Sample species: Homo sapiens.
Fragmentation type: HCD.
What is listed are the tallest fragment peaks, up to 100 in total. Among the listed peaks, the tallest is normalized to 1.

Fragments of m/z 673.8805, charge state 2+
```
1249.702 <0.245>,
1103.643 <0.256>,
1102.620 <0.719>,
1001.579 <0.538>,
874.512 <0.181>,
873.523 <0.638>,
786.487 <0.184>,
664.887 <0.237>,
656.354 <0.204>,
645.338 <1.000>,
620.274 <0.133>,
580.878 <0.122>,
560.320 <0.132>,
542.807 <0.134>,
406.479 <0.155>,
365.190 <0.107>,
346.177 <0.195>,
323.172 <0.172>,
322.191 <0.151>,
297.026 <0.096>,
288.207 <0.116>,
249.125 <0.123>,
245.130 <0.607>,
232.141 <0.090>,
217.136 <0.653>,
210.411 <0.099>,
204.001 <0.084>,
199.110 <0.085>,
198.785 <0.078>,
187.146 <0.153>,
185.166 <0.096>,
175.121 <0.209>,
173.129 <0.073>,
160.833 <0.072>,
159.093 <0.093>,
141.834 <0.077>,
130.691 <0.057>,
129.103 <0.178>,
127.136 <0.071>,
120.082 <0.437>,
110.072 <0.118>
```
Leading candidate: PFTQSILTQVGR (near certain, 99%)
Formula: C60H99N17O18; Bond coverage: 8 of 11; Source protein: TBC1 domain family member 25 (TBC1D25, Q3MII6); Residues: 164-175; Precursor neutral mass: 1345.746 Da; Residues whose order the peaks leave open: T8-V10
Ions assigned: 120.08 is imm F, 175.12 is y1, 217.14 is a2, 232.14 is y2, 245.13 is b2, 249.13 is internal FT, 346.18 is b3, 542.81 is y10-H2O²⁺, 560.32 is y5, 656.35 is b6-H2O, 786.49 is y7, 873.52 is y8, 1001.58 is y9, 1102.62 is y10, 1249.70 is y11